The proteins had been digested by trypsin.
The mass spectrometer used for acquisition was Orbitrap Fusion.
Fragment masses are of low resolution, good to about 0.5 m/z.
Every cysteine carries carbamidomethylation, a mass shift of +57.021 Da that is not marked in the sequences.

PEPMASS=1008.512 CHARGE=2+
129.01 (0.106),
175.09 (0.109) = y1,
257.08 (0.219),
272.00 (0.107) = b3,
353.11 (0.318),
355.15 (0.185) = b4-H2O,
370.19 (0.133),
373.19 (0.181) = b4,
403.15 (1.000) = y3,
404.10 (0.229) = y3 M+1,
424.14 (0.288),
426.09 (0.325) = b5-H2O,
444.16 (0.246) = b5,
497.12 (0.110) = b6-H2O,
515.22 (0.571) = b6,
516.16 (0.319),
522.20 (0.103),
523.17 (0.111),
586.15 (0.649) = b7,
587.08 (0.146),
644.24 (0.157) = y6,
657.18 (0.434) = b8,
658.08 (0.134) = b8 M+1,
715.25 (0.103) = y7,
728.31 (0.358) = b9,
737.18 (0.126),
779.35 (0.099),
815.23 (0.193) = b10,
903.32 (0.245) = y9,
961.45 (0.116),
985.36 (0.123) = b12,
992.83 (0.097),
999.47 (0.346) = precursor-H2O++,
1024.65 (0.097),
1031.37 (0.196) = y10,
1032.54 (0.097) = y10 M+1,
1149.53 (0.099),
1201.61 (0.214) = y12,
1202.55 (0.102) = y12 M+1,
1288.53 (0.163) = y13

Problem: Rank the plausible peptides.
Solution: (ac)-SAATAAAAASGIQSTAGAIPMR
Probability: 99%
Not ruled out: none found